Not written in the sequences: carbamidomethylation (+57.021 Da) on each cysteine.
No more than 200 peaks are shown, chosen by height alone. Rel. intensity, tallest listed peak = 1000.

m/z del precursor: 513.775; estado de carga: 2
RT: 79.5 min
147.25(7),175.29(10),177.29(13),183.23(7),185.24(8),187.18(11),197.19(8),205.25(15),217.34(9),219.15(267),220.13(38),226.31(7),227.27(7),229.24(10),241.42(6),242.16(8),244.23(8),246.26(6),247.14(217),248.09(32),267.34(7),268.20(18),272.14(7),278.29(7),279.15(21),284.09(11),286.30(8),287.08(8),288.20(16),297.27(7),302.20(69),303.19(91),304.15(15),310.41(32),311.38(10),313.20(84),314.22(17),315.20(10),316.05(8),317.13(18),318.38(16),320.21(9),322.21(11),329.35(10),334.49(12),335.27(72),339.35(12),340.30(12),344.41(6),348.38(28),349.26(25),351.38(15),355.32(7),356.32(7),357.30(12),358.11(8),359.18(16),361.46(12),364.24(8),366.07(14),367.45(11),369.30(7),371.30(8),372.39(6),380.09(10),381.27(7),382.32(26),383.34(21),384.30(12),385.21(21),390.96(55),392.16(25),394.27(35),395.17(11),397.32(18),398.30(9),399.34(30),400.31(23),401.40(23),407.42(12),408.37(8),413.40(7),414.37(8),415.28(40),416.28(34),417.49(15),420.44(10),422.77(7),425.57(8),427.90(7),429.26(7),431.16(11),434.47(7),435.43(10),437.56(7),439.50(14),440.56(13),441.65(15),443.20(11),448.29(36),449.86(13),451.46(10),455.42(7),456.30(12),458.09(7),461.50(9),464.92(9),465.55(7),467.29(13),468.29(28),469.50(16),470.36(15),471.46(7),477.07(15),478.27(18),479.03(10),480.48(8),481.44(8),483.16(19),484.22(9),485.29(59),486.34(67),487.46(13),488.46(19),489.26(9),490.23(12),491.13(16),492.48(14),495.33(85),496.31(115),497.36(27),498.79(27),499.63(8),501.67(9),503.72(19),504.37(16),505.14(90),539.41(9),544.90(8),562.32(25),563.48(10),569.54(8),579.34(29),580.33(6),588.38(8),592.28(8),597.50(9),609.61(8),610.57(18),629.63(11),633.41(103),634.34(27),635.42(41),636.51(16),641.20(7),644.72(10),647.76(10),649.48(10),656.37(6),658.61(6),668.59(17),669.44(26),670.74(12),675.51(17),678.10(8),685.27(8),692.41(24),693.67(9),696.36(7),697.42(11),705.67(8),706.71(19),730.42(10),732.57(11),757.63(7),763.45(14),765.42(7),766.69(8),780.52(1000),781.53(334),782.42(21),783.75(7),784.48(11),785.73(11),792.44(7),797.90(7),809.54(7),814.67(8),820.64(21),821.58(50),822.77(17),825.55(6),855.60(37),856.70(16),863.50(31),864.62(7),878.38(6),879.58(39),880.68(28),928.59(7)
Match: FVFNALGMK, almost certain, 99%
Mods: none | Elemental formula: C49H75N11O11S | Monoisotopic mass: 1025.5368 Da | Explained intensity: 45% | Protein's organism: Myxococcus xanthus
Fragment matches:
  219.15 a2
  247.14 b2
  335.27 y3
  394.27 b3
  395.17 b3 iso1
  448.29 y4
  505.14 parent-H2O++
  562.32 b5-NH3
  563.48 b5-NH3 iso1
  579.34 b5
  580.33 b5 iso1
  633.41 y6
  634.34 y6 iso1
  692.41 b6
  780.52 y7
  781.53 y7 iso1
  863.50 b8-NH3
  864.62 b8-NH3 iso1
  879.58 y8

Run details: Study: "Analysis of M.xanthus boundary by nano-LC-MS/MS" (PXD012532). The sample was obtained from Myxococcus xanthus DK 1622. Conditions of this sample: strain: DK1622; material: colony cells from interaction zone; medium: CTT agar (1.5%); pairing: wild type with wild type (non-boundary); genotype: wild type. The protein sample was treated with trypsin for digestion. How were the spectra acquired? On LTQ Orbitrap Velos, using CID. Low-resolution MS/MS; allow 0.5 m/z on fragment masses.